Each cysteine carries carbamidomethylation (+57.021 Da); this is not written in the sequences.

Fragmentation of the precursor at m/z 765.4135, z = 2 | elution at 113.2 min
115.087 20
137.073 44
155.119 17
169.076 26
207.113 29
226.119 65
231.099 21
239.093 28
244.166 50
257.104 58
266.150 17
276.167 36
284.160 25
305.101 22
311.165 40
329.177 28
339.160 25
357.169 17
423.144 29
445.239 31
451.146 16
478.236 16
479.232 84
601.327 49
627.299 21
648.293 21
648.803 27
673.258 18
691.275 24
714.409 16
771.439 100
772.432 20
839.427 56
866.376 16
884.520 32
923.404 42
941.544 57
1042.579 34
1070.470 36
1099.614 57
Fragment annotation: y2 = 244.166; y4 = 445.239; y6 = 601.327; y7 = 714.409; y8 = 771.439; y9 = 884.520; y10 = 941.544; y11 = 1042.579; y12 = 1099.614; b3-H2O = 284.160
Likeliest peptide: LSTEGTGLGLGVSNPK, probability 99%
Elemental formula: C65H112N18O24
Mass error: +1.8 ppm
Explained intensity: 33%
Protein: PSII 6.1 kDa protein (LOC112275190, A0A2K1INP0)
Neutral mass: 1528.812 Da
Order not fixed by the main ion series: L1-E4, G11-V12, S13-N14, P15-K16

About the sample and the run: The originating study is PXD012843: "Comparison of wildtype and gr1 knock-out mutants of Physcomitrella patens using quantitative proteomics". Sample organism: Physcomitrium patens. The sample: material: protonema; treatment: low light; mixed genotypes: wild type background (plastid roGFP2 sensor line) and gr1 knockout. Digestion of the proteins employed trypsin. The measurements used Q Exactive as the mass spectrometer and HCD for fragmentation.